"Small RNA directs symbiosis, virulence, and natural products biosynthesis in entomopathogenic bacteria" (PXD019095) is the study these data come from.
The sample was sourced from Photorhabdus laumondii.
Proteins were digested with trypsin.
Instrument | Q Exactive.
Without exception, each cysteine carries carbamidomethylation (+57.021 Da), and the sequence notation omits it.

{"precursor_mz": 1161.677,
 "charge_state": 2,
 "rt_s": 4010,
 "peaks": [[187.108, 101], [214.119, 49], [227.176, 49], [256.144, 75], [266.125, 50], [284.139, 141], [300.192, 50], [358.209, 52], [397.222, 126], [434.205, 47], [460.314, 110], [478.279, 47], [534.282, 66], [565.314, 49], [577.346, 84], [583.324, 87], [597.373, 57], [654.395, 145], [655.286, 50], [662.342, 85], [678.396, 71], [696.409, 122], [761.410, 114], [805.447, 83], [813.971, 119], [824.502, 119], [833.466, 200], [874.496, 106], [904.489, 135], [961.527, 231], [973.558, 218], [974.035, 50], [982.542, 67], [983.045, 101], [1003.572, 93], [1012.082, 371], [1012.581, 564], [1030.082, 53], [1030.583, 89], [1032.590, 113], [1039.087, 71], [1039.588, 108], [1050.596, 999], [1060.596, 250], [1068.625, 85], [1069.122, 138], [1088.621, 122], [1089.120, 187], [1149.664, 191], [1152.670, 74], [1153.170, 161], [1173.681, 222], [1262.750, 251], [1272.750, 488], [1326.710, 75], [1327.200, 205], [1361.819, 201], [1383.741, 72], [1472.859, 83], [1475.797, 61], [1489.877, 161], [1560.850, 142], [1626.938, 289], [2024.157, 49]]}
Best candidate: SVLPWLHQVLVPEGIGHTLVK [high]
PTMs: none | Calculated mass: 2321.3260 Da | Intensity explained: 84% | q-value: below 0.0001 | Protein match: Ribosomal RNA large subunit methyltransferase J (rlmJ, A0A6L9JST6) | Location: 255-275 | Measured neutral mass: 2321.339 Da | Residues whose order the peaks leave open: S1-V2, P4-W5, P12-E13, G14-I15
Peaks accounted for: 460.314 is y4+; 597.373 is y5+; 654.395 is y6+; 824.502 is y8+; 1050.596 is y10+; 1149.664 is y11+; 1262.750 is y12+; 1361.819 is y13+; 1489.877 is y14+; 1626.938 is y15+; 813.971 is y15++; 1012.082 is y18++; 1068.625 is y19++; 187.108 is b2+; 300.192 is b3+; 583.324 is b5+; 696.409 is b6+; 833.466 is b7+; 961.527 is b8+; 1060.596 is b9+; 1173.681 is b10+; 1272.750 is b11+; 982.542 is b18++; 1039.087 is b19++; 1088.621 is b20++; 1032.590 is y10-H2O+; 1472.859 is y14-NH3+; 1003.572 is y18-NH3++; 565.314 is b5-H2O+; 678.396 is b6-H2O+; 974.035 is b18-NH3++; 1030.082 is b19-H2O++; 1152.670 is precursor-H2O++; 1153.170 is precursor-NH3++; 256.144 is int PW-CO; 266.125 is int HQ; 284.139 is int PW; 397.222 is int LPW; 478.279 is int LHQV; 534.282 is int PWLH; 662.342 is int PWLHQ; 761.410 is int PWLHQV; 983.045 is b18++ isotope; 1012.581 is y18++ isotope; 1030.583 is b19-H2O++ isotope; 1039.588 is b19++ isotope; 1069.122 is y19++ isotope; 1089.120 is b20++ isotope